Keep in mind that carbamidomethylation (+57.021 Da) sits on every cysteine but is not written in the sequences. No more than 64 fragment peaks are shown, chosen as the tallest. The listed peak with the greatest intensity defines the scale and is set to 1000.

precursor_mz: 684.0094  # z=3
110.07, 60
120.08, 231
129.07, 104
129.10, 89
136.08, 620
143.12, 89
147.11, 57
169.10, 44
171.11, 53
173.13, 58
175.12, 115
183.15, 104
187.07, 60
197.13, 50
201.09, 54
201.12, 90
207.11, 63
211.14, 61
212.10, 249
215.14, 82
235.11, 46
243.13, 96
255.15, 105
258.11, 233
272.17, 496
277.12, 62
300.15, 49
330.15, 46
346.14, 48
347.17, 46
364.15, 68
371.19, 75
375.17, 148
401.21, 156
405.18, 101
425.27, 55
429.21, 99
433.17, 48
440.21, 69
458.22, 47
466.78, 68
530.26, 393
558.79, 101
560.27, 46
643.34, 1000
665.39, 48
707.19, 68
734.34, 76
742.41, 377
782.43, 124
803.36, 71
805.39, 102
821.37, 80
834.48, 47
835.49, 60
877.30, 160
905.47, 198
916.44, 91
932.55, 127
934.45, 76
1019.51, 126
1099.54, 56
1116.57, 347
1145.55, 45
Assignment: AGELSFESLPNYVLEEPR [firm, 99%]
Modified residues: none
Molecular formula: C92H140N22O31
Mass error: +0.4 ppm
Bond coverage: 15 of 17
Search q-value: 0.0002
Observed mass: 2049.006 Da
Residues the ladder does not order: A1-G2, F6-E7
Ion assignments:
110.07, 60 <?>
120.08, 231 <F immonium>
129.07, 104 <b2>
129.10, 89 <?>
136.08, 620 <Y immonium>
143.12, 89 <?>
147.11, 57 <?>
169.10, 44 <?>
171.11, 53 <?>
173.13, 58 <internal LS-CO>
175.12, 115 <y1>
183.15, 104 <internal LP-CO>
187.07, 60 <internal GE>
197.13, 50 <?>
201.09, 54 <?>
201.12, 90 <internal LS>
207.11, 63 <internal SF-CO>
211.14, 61 <internal LP>
212.10, 249 <internal PN>
215.14, 82 <internal EL-CO>
235.11, 46 <internal SF>
243.13, 96 <internal EL>
255.15, 105 <y2-NH3>
258.11, 233 <b3>
272.17, 496 <y2>
277.12, 62 <internal FE>
300.15, 49 <internal GEL>
330.15, 46 <?>
346.14, 48 <internal SFE-H2O>
347.17, 46 <?>
364.15, 68 <internal SFE>
371.19, 75 <b4>
375.17, 148 <internal PNY>
401.21, 156 <y3>
405.18, 101 <?>
425.27, 55 <?>
429.21, 99 <?>
433.17, 48 <?>
440.21, 69 <b5-H2O>
458.22, 47 <b5>
466.78, 68 <?>
530.26, 393 <y4>
558.79, 101 <y9 2+>
560.27, 46 <?>
643.34, 1000 <y5>
665.39, 48 <?>
707.19, 68 <?>
734.34, 76 <b7>
742.41, 377 <y6>
782.43, 124 <?>
803.36, 71 <b8-H2O>
805.39, 102 <?>
821.37, 80 <b8>
834.48, 47 <?>
835.49, 60 <?>
877.30, 160 <?>
905.47, 198 <y7>
916.44, 91 <b9-H2O>
932.55, 127 <?>
934.45, 76 <b9>
1019.51, 126 <y8>
1099.54, 56 <y9-NH3>
1116.57, 347 <y9>
1145.55, 45 <b11>

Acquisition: Enzyme used for proteolysis: trypsin. The measurements used Orbitrap Exploris 480 as the mass spectrometer and HCD for fragmentation.